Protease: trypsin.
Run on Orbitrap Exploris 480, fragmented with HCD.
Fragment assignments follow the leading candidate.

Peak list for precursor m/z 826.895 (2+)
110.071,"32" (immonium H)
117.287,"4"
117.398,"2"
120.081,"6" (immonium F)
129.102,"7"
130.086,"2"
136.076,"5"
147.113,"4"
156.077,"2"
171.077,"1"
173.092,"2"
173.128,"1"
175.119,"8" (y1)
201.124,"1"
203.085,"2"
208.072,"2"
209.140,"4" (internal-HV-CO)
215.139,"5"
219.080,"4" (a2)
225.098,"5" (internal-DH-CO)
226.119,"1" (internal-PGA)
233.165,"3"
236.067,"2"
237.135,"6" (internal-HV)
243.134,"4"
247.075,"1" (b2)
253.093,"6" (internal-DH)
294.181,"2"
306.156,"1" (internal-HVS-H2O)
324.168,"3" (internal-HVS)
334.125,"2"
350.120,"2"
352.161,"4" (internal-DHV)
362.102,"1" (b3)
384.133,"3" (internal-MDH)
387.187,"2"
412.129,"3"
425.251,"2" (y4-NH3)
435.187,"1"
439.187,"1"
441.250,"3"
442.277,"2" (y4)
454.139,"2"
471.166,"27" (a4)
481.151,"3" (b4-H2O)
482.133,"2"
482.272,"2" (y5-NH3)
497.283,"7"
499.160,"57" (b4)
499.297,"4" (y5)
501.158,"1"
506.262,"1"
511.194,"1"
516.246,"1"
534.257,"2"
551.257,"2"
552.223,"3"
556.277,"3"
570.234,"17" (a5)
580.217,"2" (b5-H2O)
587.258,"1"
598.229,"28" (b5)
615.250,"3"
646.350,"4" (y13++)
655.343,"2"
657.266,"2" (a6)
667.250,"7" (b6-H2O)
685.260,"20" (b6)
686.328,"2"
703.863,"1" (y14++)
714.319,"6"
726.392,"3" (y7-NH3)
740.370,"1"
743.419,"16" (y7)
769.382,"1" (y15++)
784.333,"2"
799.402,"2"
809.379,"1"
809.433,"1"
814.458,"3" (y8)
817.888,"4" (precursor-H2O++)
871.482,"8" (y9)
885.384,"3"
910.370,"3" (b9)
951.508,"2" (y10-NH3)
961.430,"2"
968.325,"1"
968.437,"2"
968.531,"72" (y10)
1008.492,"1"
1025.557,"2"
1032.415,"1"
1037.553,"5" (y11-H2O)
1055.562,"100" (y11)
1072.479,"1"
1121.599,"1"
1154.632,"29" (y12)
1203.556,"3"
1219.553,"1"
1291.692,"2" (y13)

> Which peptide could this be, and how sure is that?
DMDHVSPGAPFGPGIR
ID confidence: 99%
Runners-up: n/a

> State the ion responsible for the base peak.
Assignment for m/z 1055.562: y11, i.e. the last 11 residues (SPGAPFGPGIR), charge 1+.

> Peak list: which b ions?
b2, b3, b4, b5, b6 and b9.